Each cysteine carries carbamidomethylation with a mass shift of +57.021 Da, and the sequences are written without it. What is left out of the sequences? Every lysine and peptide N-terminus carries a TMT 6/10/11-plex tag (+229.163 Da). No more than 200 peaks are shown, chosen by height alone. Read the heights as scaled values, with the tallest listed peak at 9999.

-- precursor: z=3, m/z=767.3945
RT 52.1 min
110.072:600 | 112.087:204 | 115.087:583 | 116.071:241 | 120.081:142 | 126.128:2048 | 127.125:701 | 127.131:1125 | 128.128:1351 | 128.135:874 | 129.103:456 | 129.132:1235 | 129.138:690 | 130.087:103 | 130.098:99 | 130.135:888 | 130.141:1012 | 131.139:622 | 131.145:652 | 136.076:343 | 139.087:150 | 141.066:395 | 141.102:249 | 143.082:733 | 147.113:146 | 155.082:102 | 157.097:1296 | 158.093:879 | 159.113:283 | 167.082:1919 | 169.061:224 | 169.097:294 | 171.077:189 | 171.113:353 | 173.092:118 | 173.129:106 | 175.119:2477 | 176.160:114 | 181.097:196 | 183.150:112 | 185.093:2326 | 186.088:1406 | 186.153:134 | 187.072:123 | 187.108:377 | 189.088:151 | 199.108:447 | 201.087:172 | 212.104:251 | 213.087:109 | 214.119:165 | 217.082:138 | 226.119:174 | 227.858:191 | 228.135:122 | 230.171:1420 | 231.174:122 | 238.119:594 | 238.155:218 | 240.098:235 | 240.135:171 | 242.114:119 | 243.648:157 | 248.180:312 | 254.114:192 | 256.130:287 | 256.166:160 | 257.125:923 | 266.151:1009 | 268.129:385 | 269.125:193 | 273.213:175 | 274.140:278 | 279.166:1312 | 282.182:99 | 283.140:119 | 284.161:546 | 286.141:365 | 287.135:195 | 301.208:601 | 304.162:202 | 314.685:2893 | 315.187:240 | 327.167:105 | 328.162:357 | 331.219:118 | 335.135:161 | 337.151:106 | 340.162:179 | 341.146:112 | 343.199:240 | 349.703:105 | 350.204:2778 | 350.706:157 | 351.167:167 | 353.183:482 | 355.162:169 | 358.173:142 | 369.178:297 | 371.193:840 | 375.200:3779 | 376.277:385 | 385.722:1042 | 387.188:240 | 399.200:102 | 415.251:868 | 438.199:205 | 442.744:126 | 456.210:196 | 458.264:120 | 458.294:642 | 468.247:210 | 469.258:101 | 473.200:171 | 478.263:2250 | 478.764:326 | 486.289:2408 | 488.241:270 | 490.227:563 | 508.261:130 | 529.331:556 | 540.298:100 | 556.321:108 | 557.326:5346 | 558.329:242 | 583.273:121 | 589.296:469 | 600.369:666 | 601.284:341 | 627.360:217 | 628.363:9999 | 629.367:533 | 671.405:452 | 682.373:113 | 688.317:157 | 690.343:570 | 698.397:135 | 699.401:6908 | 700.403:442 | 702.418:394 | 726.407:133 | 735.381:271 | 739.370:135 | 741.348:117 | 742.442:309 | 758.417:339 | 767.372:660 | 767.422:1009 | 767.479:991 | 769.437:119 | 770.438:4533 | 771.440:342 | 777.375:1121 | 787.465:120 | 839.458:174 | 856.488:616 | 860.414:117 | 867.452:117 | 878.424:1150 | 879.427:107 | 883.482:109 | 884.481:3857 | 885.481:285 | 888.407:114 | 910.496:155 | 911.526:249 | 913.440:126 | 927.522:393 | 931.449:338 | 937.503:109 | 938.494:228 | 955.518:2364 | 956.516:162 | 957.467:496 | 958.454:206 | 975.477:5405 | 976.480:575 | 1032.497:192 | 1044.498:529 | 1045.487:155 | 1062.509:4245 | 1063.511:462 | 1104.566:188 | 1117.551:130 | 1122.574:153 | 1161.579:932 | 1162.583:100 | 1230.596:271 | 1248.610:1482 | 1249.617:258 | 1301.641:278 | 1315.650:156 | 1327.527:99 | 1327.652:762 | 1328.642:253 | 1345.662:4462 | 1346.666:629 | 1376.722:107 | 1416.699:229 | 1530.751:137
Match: ANAAAAANAPSVSPTSTVDAER, probability 99%
PTMs: only the fixed ones; Calculated mass: 2299.1607 Da; Matched intensity: 79%; Order taken from the database: none
Fragment assignments:
628.363 → b5
699.401 → b6
975.477 → y9
557.326 → b4
770.438 → b7
1345.662 → y13
1062.509 → y10
884.481 → b8
375.200 → y3
175.119 → y1
486.289 → b3
955.518 → b9
185.093 → int(PS)
126.128 → reporter ion
167.082 → int(PS-18)
1248.610 → y12
230.171 → whole tag
186.088 → int(NA)
128.128 → reporter ion
157.097 → int(PS-28)
129.132 → reporter ion
878.424 → y8
127.131 → reporter ion
777.375 → y7
130.141 → reporter ion
266.151 → int(PSV-18)
1161.579 → y11
257.125 → int(NAA)
130.135 → reporter ion
158.093 → y1-17
128.135 → reporter ion
415.251 → b2
371.193 → int(PSVS)
1327.652 → y13-18
143.082 → int(AA)
127.125 → reporter ion
129.138 → reporter ion
600.369 → a5
131.145 → reporter ion
458.294 → a3
1346.666 → y13+i
131.139 → reporter ion
856.488 → a8
301.208 → b1
238.119 → int(APS-18)
115.087 → int(AA-28)
976.480 → y9+i
690.343 → y6
490.227 → y4
529.331 → a4
284.161 → int(PSV)
629.367 → b5+i
1044.498 → y10-18
957.467 → y9-18
589.296 → y5
1063.511 → y10+i
671.405 → a6
199.108 → int(PT)
700.403 → b6+i
927.522 → a9
268.129 → int(SPT-18)
187.108 → int(SV)
286.141 → int(SPT)
328.162 → int(NAAA)
171.113 → int(PT-28)
771.440 → b7+i
601.284 → int(PTSTVD)
742.442 → a7
169.097 → int(AP)
256.130 → int(APS)
885.481 → b8+i
159.113 → int(SV-28)
274.140 → int(SVS)
1230.596 → y12-18
488.241 → y9^2
1249.617 → y12+i
141.102 → int(AP-28)
558.329 → b4+i
387.188 → int(PTST)
1416.699 → y14
938.494 → b9-17
468.247 → int(PSVSP)
958.454 → y9-17
112.087 → immonium R-17
304.162 → y2
181.097 → int(PT-18)
287.135 → y2-17
171.077 → int(TS-18)
273.213 → a1
201.087 → int(AE)
473.200 → y4-17
214.119 → int(AAA)
956.516 → b9+i
1045.487 → y10-17
1122.574 → b11-17
189.088 → int(TS)
358.173 → y3-17
1530.751 → y15
187.072 → int(DA)
231.174 → whole tag+i
283.140 → int(NAP)
173.092 → int(AE-28)
860.414 → y8-18
867.452 → b8-17
682.373 → b6-17
937.503 → b9-18
879.427 → y8+i
469.258 → b3-17
1162.583 → y11+i
540.298 → b4-17

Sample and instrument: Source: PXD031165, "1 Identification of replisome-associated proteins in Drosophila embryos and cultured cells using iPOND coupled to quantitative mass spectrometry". In terms of species, the sample is from Drosophila melanogaster. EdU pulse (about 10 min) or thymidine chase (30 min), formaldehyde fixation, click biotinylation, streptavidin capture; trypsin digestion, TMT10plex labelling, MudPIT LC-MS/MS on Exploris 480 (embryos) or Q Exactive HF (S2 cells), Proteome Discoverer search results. Sample details: extract: iPOND streptavidin pull-down of EdU-labelled nascent chromatin; multiplexed conditions: EdU pulse and thymidine chase replicates. The protease here was trypsin. Peptide fragmentation: HCD.